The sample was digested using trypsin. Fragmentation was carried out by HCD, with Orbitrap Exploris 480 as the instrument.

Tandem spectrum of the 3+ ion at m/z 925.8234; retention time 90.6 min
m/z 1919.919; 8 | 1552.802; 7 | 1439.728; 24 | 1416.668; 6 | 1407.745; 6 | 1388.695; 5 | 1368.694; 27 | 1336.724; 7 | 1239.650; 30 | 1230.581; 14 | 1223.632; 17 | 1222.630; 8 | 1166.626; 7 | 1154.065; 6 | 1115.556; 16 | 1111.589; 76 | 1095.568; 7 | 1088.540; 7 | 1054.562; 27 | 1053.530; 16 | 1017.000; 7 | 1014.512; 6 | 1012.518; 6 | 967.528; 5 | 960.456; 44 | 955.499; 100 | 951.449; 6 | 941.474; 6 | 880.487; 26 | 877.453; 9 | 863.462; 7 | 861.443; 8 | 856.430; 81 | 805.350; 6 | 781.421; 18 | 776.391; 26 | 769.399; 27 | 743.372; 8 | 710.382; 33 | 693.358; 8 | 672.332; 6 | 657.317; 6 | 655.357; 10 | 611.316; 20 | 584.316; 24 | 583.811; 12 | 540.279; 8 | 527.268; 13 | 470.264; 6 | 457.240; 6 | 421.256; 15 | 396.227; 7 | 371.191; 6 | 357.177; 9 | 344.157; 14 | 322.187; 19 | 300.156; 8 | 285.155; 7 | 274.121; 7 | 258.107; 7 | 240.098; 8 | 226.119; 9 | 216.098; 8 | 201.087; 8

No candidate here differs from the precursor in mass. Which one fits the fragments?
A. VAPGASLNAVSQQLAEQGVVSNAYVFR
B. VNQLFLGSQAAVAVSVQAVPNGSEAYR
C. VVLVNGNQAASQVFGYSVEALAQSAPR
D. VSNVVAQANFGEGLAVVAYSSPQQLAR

Option A. In terms of matched b and y ions, the counts are 22 for A, 0 for B, 0 for C and 0 for D.

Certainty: 90%
Assigned peaks: 955.499 y_8; 856.430 y_7; 1111.589 y_10; 710.382 b_8; 1239.650 y_11; 1368.694 y_12; 1054.562 y_9; 769.399 y_6; 880.487 b_10; 584.316 y_4; 1439.728 y_13; 611.316 y_11-H2O++; 322.187 y_2; 781.421 b_9; 1223.632 b_13; 421.256 y_3; 344.157 internal SQQ; 655.357 y_5; 226.119 internal APG; 216.098 internal SQ; 540.279 internal PGASLN; 1222.630 y_11-NH3; 240.098 internal EQ-H2O; 201.087 internal AE; 693.358 b_8-NH3; 1336.724 b_14; 1095.568 b_12; 258.107 internal EQ; 1552.802 y_14; 863.462 b_10-NH3; 285.155 internal NAV; 396.227 b_5; 457.240 internal SQQL; 1407.745 b_15; 967.528 b_11
Likely co-fragmented peptide: IADAVMAALPGTTFWNTHGGLSPQYR [z=3] - 300.156 b_3; 371.191 b_4; 470.264 b_5; 743.372 b_8; 877.453 y_8; 1014.512 y_9; 1115.556 y_10